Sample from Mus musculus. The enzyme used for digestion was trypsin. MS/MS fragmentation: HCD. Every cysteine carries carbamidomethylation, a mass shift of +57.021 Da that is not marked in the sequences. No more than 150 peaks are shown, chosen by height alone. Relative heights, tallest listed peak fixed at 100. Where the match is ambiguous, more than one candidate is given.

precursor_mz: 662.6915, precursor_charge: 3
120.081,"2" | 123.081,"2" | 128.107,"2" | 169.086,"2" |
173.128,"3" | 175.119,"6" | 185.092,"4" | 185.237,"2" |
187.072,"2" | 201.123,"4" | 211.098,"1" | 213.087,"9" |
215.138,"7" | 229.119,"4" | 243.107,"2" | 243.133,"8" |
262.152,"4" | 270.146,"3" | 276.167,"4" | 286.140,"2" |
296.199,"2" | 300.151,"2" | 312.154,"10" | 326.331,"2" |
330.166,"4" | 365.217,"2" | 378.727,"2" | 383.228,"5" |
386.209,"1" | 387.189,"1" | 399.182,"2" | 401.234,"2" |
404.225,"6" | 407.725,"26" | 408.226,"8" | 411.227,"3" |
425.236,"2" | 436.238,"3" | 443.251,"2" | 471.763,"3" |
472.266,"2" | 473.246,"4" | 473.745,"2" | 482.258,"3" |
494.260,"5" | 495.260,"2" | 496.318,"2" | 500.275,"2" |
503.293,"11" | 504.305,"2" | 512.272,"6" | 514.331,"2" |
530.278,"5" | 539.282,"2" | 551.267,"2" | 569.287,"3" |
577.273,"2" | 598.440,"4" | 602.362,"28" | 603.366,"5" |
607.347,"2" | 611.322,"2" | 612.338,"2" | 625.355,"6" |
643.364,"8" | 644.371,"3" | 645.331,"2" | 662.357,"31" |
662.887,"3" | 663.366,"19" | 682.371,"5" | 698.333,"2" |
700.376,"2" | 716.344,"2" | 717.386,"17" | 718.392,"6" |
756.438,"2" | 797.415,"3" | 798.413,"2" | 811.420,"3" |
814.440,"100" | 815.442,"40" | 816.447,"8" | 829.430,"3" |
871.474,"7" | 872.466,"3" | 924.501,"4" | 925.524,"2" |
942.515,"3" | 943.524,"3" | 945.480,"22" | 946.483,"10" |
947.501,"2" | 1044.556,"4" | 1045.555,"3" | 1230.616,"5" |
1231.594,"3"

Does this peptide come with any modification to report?
No, nothing to report.

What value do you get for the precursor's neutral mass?
The m/z less the proton mass (1.00728), all multiplied by 3, is 1985.053 Da.

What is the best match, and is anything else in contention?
{"IESLSLIDAVMPDVVQTR": "99%"}

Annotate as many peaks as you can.
y1 +R (175.119); y2 +T (276.167); y3 +Q (404.225); y4 +V (503.293); y5 +V (602.362); y6 +D (717.386); y7 +P (814.440); y7++ (407.725); y8 +M (945.480); y8++ (473.246); y9 +V (1044.556); y11 +DA (1230.616); y16++ (872.466); b2 +IE (243.133); b3 +S (330.166); b4 +L (443.251); b5 +S (530.278); b6 +L (643.364); b7 +I (756.438); b8 +D (871.474); b9 +A (942.515); y3-H2O (386.209); y7-NH3 (797.415); b3-H2O (312.154); b4-H2O (425.236); b5-H2O (512.272); b6-H2O (625.355); b9-H2O (924.501); a2 (215.138); int. SL-CO (173.128); int. PD-CO (185.092); int. DA (187.072); int. SL (201.123); int. PD (213.087); int. ID (229.119); int. DAV (286.140); int. PDVVQ (539.282); y7++ iso1 (408.226); y8++ iso1 (473.745); y5 iso1 (603.366); b6 iso1 (644.371); y6 iso1 (718.392); y7-NH3 iso1 (798.413); y7 iso1 (815.442); y7 iso2 (816.447); b9 iso1 (943.524); y8 iso1 (946.483); y9 iso1 (1045.555)

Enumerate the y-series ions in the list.
y1, y2, y3, y4, y5, y6, y7, y8, y9, y11 and y16.

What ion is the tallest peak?
Ion y7 is the peak at m/z 814.440: the last 7 residues (PDVVQTR), charge 1+.